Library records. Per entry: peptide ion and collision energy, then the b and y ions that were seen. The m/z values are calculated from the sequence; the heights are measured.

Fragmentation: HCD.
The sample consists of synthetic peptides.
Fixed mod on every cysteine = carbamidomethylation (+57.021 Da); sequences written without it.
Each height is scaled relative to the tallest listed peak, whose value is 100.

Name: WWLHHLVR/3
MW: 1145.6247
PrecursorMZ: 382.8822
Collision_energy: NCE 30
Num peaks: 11
175.119 42 y1
262.669 49 y4++
274.187 23 y2
331.198 82 y5++
387.271 60 y3
387.740 14 y6++
437.230 3 b6++
480.780 16 y7++
524.330 100 y4
661.389 41 y5
774.473 7 y6

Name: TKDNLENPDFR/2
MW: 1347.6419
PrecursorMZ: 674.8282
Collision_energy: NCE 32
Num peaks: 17
175.119 12 y1
230.150 20 b2
322.187 100 y2
345.177 12 b3
437.214 1 y3
459.220 5 b4
534.267 28 y4
572.304 5 b5
624.304 15 y10++
648.310 36 y5
701.346 4 b6
777.353 43 y6
815.389 9 b7
890.437 23 y7
1004.480 40 y8
1027.469 13 b9
1119.506 87 y9

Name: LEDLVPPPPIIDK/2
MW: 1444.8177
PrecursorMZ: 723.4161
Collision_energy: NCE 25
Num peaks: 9
243.134 3 b2
358.161 15 b3
438.763 6 y8++
471.245 17 b4
570.313 19 b5
682.413 4 y6
779.466 3 y7
876.519 100 y8
975.587 4 y9

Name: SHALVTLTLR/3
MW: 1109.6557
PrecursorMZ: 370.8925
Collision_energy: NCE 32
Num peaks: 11
175.119 39 y1
225.098 52 b2
288.203 21 y2
296.135 100 b3
305.171 2 b6++
389.251 80 y3
409.219 60 b4
502.335 36 y4
508.288 19 b5
603.382 17 y5
609.336 4 b6

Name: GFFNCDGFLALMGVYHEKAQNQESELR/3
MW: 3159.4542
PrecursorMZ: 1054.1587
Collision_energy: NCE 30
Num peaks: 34
175.119 22 y1
205.097 38 b2
288.203 29 y2
352.166 31 b3
438.215 2 y7++
466.208 18 b4
504.278 21 y4
601.810 6 y10++
626.239 14 b5
633.320 8 y5
666.331 7 y11++
734.861 27 y12++
741.266 7 b6
761.379 3 y6
816.392 32 y13++
865.926 10 y14++
875.422 19 y7
894.437 51 y15++
945.356 3 b8
959.957 58 y16++
1003.480 23 y8
1016.499 63 y17++
1052.018 100 y18++
1074.517 42 y9
1108.560 67 y19++
1182.094 16 y20++
1202.612 37 y10
1210.605 66 y21++
1268.118 37 y22++
1331.655 23 y11
1348.134 25 y23++
1405.155 21 y24++
1468.714 16 y12
1631.777 10 y13

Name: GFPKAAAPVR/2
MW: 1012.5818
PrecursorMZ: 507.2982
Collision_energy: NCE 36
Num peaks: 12
175.119 7 y1
205.097 2 b2
356.727 16 y7++
371.240 7 y3
405.253 30 y8++
442.277 10 y4
501.282 2 b5
513.314 30 y5
584.352 100 y6
643.356 1 b7
712.446 25 y7
809.499 26 y8

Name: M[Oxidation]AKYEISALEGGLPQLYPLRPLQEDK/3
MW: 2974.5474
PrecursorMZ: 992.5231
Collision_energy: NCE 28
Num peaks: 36
147.113 10 y1
219.080 10 b2
262.140 8 y2
347.175 13 b3
391.182 5 y3
455.721 8 b8++
510.238 13 b4
512.263 5 b9++
519.241 5 y4
548.311 10 y9++
576.784 5 b10++
605.295 10 b11++
629.843 8 y10++
633.805 13 b12++
639.281 13 b5
729.378 8 y6
752.365 15 b6
798.941 100 y13++
839.397 8 b7
855.483 8 y14++
910.434 10 b8
912.504 21 y16++
977.026 10 y17++
1023.518 18 b9
1033.568 10 y18++
1069.086 10 y19++
1095.616 62 y9
1112.602 33 y20++
1152.561 10 b10
1169.144 15 y21++
1233.666 10 y22++
1258.679 26 y10
1266.604 18 b12
1315.197 21 y23++
1379.688 31 b13
1596.874 51 y13

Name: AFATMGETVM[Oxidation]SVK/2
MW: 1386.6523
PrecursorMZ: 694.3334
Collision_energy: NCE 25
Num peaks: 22
147.113 5 y1
219.113 44 b2
246.181 1 y2
290.150 23 b3
333.213 7 y3
391.198 21 b4
480.249 8 y4
499.238 8 y9++
522.238 8 b5
549.762 11 y10++
579.260 1 b6
579.317 7 y5
585.281 11 y11++
658.815 4 y12++
680.365 14 y6
708.302 2 b7
809.407 12 y7
866.429 100 y8
997.469 49 y9
1055.454 1 b10
1098.517 37 y10
1169.554 30 y11

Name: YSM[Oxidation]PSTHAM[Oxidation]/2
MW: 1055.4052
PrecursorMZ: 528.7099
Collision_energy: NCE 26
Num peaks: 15
166.053 3 y1
237.090 2 y2
251.103 8 b2
330.145 1 y6++
374.149 2 y3
398.138 13 b3
403.662 35 y7++
447.178 10 y8++
475.197 3 y4
562.229 3 y5
659.282 100 y6
806.317 15 y7
820.329 1 b7
891.367 1 b8
893.349 9 y8

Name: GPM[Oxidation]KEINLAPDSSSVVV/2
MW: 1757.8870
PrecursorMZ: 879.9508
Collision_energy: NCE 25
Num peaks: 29
217.155 28 y2
302.117 2 b3
316.223 3 y3
403.255 2 y4
430.212 5 b4
485.755 2 b9++
490.287 1 y5
559.254 7 b5
577.319 2 y6
591.795 2 b11++
635.311 5 b12++
672.339 52 b6
678.827 5 b13++
722.343 15 b14++
771.877 40 b15++
786.381 14 b7
789.399 81 y8
821.411 32 b16++
860.436 31 y9
899.466 49 b8
970.503 100 b9
973.520 3 y10
1067.555 2 b10
1087.563 4 y11
1182.582 4 b11
1269.614 3 b12
1356.646 3 b13
1443.678 3 b14
1542.747 7 b15

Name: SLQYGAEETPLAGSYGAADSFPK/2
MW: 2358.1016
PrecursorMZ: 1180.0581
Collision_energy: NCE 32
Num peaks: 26
147.113 5 y1
201.123 23 b2
244.166 43 y2
329.182 46 b3
391.234 7 y3
478.266 19 y4
492.245 12 b4
593.293 17 y5
620.304 14 b6
664.330 15 y6
690.843 4 y14++
735.367 5 y7
749.346 11 b7
792.389 22 y8
878.389 7 b8
955.452 16 y9
979.437 5 b9
1042.484 10 y10
1099.505 42 y11
1170.543 29 y12
1283.627 4 y13
1380.679 100 y14
1481.727 22 y15
1610.770 9 y16
1739.812 8 y17
1867.871 7 y19

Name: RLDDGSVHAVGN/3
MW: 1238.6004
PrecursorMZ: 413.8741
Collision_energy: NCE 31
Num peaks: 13
133.061 35 y1
190.082 7 y2
270.192 2 b2
385.219 9 b3
440.717 100 b8++
476.236 48 b9++
497.247 2 y5
500.246 15 b4
525.770 4 b10++
554.281 15 b11++
557.268 11 b5
644.300 7 b6
743.368 46 b7

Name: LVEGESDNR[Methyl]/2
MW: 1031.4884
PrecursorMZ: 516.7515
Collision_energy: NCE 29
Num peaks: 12
189.135 2 y1
213.160 36 b2
303.178 19 y2
342.202 3 b3
410.675 1 y7++
418.204 5 y3
460.209 3 y8++
505.237 16 y4
634.279 6 y5
691.301 41 y6
820.343 100 y7
919.412 8 y8

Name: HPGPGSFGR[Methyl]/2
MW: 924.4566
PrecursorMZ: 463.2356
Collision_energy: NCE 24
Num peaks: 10
189.135 1 y1
235.119 55 b2
292.140 2 b3
317.669 12 y6++
346.180 3 y7++
394.706 100 y8++
537.278 2 y5
634.331 12 y6
691.352 59 y7
788.405 25 y8